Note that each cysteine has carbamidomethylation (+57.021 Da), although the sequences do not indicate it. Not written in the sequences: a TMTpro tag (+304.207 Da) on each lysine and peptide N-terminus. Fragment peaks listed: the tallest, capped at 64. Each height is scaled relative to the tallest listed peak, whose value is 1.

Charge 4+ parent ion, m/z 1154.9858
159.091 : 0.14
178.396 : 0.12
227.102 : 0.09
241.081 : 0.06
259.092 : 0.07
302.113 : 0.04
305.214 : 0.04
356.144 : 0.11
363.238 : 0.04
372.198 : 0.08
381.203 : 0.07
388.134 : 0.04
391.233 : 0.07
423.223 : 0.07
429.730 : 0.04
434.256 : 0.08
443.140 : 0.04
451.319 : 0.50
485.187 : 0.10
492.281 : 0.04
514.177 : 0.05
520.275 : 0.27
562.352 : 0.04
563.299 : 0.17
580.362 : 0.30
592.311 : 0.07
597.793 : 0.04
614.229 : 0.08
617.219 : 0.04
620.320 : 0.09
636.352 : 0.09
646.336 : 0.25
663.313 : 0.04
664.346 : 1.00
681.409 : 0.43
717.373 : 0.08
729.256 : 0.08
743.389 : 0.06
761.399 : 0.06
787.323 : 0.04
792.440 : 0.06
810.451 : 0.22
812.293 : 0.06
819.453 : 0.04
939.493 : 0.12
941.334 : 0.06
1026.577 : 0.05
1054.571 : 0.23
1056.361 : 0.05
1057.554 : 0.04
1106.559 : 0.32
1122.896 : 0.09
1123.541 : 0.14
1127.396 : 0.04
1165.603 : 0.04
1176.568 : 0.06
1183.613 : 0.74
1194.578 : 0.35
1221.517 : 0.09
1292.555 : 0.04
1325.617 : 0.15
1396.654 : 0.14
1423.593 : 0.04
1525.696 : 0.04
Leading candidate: EETPPPVEPEEEEDT(+79.97)EDAGLDDWEAMAS(+79.97)DEETEK
ID confidence: 90%
Modified residues: phosphorylation on T15 and phosphorylation on S28 | Elemental formula: C175[13C]14H286N38[15N]4O85P2S | Theoretical neutral mass: 4615.8895 Da | Precursor error: +5.3 ppm | Matched intensity: 81% | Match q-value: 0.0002 | Protein: Eukaryotic translation initiation factor 5B (EIF5B, O60841) | Residues whose order the peaks leave open: P5-V7, P9-A25, S28-D29
Peaks accounted for:
664.346  b3
1183.613  b8
451.319  y1
681.409  y3
1194.578  y8-98
580.362  y2
520.275  internal-PPPVE
646.336  b3-18
1054.571  b7
810.451  y4
563.299  b2
1325.617  y9-98
159.091  immonium W
1396.654  y10-98
1123.541  y7-98
939.493  y5
356.144  internal-EPE
485.187  internal-EPEE
636.352  a3
227.102  internal-EP
1221.517  y7
434.256  b1
729.256  internal-PEEEED
614.229  internal-PEEEE
423.223  internal-PPVE
259.092  internal-EE
391.233  internal-PPPV
761.399  b4
743.389  b4-18
241.081  internal-EE-18
792.440  y4-18
1026.577  a7
1525.696  y11-98
562.352  y2-18
302.113  internal-DW
305.214  tag ion
597.793  y8-98^2
1165.603  b8-18
1423.593  y9
663.313  y9-98^2
1292.555  y8
388.134  internal-EEE

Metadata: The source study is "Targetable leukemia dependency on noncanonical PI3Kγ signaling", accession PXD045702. The biological material was derived from Homo sapiens. The sample: extract: phosphopeptide enrichment (Fe-NTA). Enzyme used for proteolysis: trypsin. Mass spectrometer: Orbitrap Fusion Lumos. Fragmentation method: HCD.